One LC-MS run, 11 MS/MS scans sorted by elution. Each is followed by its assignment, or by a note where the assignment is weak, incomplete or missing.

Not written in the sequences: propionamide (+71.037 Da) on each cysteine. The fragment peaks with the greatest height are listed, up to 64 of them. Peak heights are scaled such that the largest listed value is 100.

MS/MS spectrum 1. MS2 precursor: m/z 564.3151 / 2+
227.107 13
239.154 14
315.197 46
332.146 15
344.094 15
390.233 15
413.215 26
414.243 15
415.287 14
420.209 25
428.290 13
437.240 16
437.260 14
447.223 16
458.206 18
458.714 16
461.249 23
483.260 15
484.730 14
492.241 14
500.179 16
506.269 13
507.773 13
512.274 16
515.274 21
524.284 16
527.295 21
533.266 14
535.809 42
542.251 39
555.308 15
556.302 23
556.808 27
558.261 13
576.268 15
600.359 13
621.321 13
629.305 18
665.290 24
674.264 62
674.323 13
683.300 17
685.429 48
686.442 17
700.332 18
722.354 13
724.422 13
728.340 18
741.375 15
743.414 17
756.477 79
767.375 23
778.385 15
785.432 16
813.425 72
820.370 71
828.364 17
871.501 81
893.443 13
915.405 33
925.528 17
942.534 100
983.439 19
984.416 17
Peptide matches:
1) GQAN[Deamidated]ATRIPAK | 0.99
Taxon: Homo sapiens
Marked peaks:
315.20	y3
428.29	y4
447.22	b9-NH3++
527.30	y10-NH3++
535.81	y10++
555.31	prec-H2O++
683.30	b7-NH3
685.43	y6
700.33	b7
756.48	y7
785.43	a8
813.43	b8
871.50	y8
893.44	b9-NH3
925.53	y9-NH3
942.53	y9

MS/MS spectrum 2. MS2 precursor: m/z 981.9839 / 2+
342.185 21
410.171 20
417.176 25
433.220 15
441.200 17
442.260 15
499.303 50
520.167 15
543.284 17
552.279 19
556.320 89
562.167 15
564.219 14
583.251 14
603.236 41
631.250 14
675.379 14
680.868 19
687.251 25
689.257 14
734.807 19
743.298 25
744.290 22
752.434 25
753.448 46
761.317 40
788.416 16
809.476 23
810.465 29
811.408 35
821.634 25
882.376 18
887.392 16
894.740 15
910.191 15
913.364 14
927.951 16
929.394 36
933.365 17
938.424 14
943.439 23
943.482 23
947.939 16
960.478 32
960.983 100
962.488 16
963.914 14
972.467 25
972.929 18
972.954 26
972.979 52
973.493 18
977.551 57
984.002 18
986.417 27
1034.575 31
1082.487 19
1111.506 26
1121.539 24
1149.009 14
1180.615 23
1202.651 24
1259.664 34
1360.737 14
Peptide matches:
1) SGDR[Deamidated]GETGPAGPAGPVGPVGAR | 0.40
2) none of these | 0.60
Marked peaks:
417.18	b4
499.30	y5
556.32	y6
603.24	b6
680.87	y16++
687.25	b7-NH3
743.30	b8-H2O
744.29	b8-NH3
752.43	y8
761.32	b8
809.48	y9
929.39	b10
972.98	prec-H2O++
977.55	y11
986.42	b11
1034.58	y12
1202.65	y14
1259.66	y15
1360.74	y16

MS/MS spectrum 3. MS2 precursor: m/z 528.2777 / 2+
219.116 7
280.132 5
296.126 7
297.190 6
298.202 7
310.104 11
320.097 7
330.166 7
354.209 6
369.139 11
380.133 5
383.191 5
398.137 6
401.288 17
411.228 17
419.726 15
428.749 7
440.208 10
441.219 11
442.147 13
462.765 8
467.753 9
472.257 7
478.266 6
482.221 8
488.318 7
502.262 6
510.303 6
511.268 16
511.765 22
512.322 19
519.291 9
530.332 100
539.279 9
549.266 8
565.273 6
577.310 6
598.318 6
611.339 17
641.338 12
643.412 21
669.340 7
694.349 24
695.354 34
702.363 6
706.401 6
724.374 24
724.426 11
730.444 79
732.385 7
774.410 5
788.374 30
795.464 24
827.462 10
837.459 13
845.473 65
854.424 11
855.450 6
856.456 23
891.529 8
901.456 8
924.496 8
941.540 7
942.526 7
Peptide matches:
1) MEALSLYTK | 0.90
Taxon: Homo sapiens; Peptide ends: one end was not made by the enzyme
Marked peaks:
411.23	y3
611.34	y5
706.40	y6-H2O
724.43	y6
795.46	y7
924.50	y8

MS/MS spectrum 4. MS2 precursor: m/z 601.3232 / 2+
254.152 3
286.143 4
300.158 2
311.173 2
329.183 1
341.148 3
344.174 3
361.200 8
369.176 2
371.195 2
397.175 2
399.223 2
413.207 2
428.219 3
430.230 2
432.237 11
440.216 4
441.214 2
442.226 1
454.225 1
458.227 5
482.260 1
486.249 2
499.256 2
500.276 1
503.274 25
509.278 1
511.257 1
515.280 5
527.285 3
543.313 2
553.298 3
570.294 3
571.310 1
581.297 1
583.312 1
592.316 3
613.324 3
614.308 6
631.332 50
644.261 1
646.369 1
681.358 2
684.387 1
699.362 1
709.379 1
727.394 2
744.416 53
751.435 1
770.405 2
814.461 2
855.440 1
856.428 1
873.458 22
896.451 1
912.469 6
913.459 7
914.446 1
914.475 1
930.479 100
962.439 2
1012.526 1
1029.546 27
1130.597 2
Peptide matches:
1) ATVGELQAAWR | 0.99
Taxon: Homo sapiens; Peptide ends: one end was not made by the enzyme
Marked peaks:
254.15	b3-H2O
286.14	int VGE
300.16	int GEL
311.17	b4-H2O
329.18	b4
344.17	y2-NH3
361.20	y2
371.20	int ELQ
399.22	int VGEL
430.23	a5
432.24	y3
440.22	b5-H2O
458.23	b5
486.25	y4-NH3
503.27	y4
515.28	y9++
543.31	a6
553.30	b6-H2O
571.31	b6
592.32	prec-H2O++
614.31	y5-NH3
631.33	y5
681.36	b7-H2O
699.36	b7
727.39	y6-NH3
744.42	y6
770.41	b8
856.43	y7-NH3
873.46	y7
912.47	y8-H2O
913.46	y8-NH3
930.48	y8
1012.53	y9-NH3
1029.55	y9
1130.60	y10

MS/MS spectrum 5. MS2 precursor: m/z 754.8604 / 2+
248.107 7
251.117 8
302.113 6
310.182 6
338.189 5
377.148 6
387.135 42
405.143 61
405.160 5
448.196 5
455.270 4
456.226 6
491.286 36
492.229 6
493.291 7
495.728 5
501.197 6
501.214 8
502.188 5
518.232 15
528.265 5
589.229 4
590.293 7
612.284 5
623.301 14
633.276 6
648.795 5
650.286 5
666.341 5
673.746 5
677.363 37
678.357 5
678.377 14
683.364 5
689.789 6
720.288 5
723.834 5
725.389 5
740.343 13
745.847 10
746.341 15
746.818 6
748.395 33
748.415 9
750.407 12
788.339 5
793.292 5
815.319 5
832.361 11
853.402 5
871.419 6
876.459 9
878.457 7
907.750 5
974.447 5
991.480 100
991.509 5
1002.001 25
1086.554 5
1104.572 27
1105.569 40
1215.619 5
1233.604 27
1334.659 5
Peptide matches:
1) CTELN[Deamidated]QAWSSLGK | 0.98
Taxon: Homo sapiens
Marked peaks:
248.11	a2
377.15	a3
387.14	b3-H2O
405.14	b3
491.29	y5
518.23	b4
677.36	y6
745.85	prec-H2O++
746.34	prec-NH3++
748.40	y7
815.32	b7-NH3
832.36	b7
876.46	y8
974.45	y9-NH3
991.48	y9
1086.55	y10-H2O
1104.57	y10
1215.62	y11-H2O
1233.60	y11
1334.66	y12

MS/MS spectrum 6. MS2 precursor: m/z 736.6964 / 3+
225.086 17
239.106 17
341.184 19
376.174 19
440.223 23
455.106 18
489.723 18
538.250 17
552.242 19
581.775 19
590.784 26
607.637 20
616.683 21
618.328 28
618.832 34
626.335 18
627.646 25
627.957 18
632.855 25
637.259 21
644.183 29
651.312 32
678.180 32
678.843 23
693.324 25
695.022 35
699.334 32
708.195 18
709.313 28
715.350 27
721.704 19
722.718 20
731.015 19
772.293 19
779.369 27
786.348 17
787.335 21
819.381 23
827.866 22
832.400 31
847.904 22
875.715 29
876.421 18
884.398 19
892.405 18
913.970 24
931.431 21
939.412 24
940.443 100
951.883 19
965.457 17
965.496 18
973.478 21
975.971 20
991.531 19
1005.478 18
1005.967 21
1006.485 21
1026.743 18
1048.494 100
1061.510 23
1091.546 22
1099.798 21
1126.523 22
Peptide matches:
1) ISGASEK[Formyl]DIVHSGLAYTM[Oxidation]ER | 0.30
2) ISGASEKDIVHS[Formyl]GLAYTM[Oxidation]ER | 0.05
3) none of these | 0.65
Too few site-determining ions to place the modification firmly.
Marked peaks, assuming the first:
552.24	y4
581.78	y10-H2O++
590.78	y10++
651.31	y5-CH4SO
731.02	prec-NH3+++
786.35	y6
832.40	y14++
931.43	y16-H2O++
939.41	y8-NH3
940.44	y16++
975.97	y17++

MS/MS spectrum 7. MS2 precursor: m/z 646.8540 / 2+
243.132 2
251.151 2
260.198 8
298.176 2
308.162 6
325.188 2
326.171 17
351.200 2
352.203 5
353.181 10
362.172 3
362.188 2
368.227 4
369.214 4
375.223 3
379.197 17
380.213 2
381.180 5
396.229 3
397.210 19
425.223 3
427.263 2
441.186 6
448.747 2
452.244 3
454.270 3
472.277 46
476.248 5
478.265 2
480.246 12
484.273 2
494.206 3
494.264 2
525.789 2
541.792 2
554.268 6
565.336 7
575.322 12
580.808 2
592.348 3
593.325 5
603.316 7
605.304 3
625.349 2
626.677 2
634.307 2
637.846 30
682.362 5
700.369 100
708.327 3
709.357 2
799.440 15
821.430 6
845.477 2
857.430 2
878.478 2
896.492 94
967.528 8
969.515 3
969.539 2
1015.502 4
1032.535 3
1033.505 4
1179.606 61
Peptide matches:
1) LQ[Ammonia-loss]TAPVPMPDLK | 0.70
2) none of these | 0.30
Marked peaks:
260.20	y2
298.18	a3
308.16	b3-H2O
326.17	b3
369.21	a4
375.22	y3
379.20	b4-H2O
381.18	int Q[Ammonia-loss]TAP
397.21	b4
425.22	int PVPM
448.75	y8++
454.27	y4-H2O
472.28	y4
476.25	b5-H2O
484.27	y9++
494.26	b5
525.79	y10-H2O++
554.27	int PMPDL
565.34	a6
575.32	b6-H2O
593.33	b6
603.32	y5
637.85	prec-H2O++
682.36	y6-H2O
700.37	y6
799.44	y7
821.43	b8
878.48	y8-H2O
896.49	y8
967.53	y9
1015.50	b10-H2O
1033.51	b10
1179.61	y11

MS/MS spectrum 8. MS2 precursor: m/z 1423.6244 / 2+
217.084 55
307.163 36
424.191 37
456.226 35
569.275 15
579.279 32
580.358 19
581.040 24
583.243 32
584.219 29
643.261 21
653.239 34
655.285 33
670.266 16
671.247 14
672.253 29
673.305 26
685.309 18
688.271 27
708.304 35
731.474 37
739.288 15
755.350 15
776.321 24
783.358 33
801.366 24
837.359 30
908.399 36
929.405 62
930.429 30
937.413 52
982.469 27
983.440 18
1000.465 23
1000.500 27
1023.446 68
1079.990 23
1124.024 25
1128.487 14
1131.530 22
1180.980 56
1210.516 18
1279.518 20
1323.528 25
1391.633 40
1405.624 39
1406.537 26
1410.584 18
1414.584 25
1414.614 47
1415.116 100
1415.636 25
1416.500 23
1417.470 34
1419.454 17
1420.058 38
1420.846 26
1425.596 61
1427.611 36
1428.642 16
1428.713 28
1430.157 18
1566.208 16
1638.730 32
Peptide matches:
1) QDLEDSLQAQQYFADAN[Deamidated]EAESWMR | 0.65
2) none of these | 0.35
Marked peaks:
456.23	int QAQQ
579.28	y4
583.24	b5-H2O
584.22	b5-NH3
670.27	b6-H2O
671.25	b6-NH3
688.27	b6
708.30	y5
783.36	b7-H2O
801.37	b7
908.40	y7
929.41	b8
982.47	b9-H2O
983.44	b9-NH3
1000.47	b9
1023.45	y17++
1079.99	y18++
1410.58	y12-NH3
1414.61	prec-H2O++
1415.12	prec-NH3++
1427.61	y12

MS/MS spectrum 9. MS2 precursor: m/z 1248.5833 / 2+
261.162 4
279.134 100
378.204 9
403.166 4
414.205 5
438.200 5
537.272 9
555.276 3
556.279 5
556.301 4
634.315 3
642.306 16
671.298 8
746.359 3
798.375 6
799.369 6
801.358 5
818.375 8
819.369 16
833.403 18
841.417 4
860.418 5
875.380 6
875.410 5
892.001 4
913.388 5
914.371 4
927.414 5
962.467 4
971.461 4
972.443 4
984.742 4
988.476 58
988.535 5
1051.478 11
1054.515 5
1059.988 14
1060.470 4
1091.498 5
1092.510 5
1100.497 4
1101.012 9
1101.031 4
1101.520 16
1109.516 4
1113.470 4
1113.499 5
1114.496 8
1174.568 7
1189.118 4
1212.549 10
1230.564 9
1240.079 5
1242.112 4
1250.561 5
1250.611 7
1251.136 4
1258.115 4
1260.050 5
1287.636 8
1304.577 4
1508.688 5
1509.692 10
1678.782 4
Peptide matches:
1) VQADEQFGIWLDSSSPEQTVPY | 0.90
Taxon: Homo sapiens; Peptide ends: one end was not made by the enzyme
Marked peaks:
279.13	y2
378.20	y3
414.21	b4
555.28	int PEQTV
671.30	b6
818.38	b7
833.40	y7
875.38	b8
971.46	b9-NH3
988.48	b9
1174.57	b10
1240.08	prec-NH3++
1287.64	b11
1304.58	y12-H2O
1508.69	y13
1678.78	y15

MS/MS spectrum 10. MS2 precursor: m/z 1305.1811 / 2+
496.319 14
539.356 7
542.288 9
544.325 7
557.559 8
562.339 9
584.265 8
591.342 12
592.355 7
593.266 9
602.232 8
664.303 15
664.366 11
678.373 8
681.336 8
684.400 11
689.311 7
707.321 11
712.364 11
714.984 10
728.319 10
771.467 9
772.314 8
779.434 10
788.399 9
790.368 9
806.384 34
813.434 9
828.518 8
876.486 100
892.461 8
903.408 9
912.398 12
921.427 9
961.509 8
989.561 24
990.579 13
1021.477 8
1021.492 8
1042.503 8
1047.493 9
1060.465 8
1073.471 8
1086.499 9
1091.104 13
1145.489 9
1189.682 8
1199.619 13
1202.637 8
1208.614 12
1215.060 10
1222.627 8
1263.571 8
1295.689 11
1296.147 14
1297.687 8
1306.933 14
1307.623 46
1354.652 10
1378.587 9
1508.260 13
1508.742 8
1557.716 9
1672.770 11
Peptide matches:
1) ESVN[Deamidated]YLVSQQNMLLIPTSFSPLK | 0.85
2) none of these | 0.15
Taxon: Homo sapiens
Marked peaks:
591.34	y5
678.37	y6
689.31	b6-H2O
707.32	b6
779.43	y7
806.38	b7
876.49	y8
989.56	y9
1021.48	b9
1263.57	b11
1296.15	prec-H2O++

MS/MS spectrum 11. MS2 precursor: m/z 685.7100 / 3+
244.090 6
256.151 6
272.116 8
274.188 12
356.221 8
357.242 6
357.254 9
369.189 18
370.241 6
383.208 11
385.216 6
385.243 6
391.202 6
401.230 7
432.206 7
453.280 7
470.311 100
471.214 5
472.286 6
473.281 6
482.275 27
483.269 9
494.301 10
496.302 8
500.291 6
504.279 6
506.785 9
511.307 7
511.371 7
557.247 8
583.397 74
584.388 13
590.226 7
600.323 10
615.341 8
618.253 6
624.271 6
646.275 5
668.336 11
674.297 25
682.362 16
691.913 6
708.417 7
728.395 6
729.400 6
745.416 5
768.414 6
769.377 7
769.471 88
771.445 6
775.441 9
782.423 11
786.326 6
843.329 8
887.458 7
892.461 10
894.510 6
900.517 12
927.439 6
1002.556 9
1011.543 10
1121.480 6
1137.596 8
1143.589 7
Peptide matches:
1) LWTVLDAIDQMWLPVVR | 0.99
Peptide ends: one end was not made by the enzyme
Marked peaks:
274.19	y2
383.21	b3-H2O
385.24	y6++
453.28	y4-NH3
470.31	y4
482.28	b4-H2O
500.29	b4
583.40	y5
728.40	b6
769.47	y6
894.51	b8-H2O
900.52	y7
1011.54	y8-NH3
1137.60	b10-H2O
1143.59	y9

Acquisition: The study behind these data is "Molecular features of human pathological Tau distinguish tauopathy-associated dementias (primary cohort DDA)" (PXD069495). The sample was sourced from Homo sapiens. Experimental condition: material: cerebral cortex; clinical group: Alzheimer disease; extract: sarkosyl-insoluble fraction. Proteins were digested with trypsin. Tandem mass spectra were obtained on timsTOF Pro.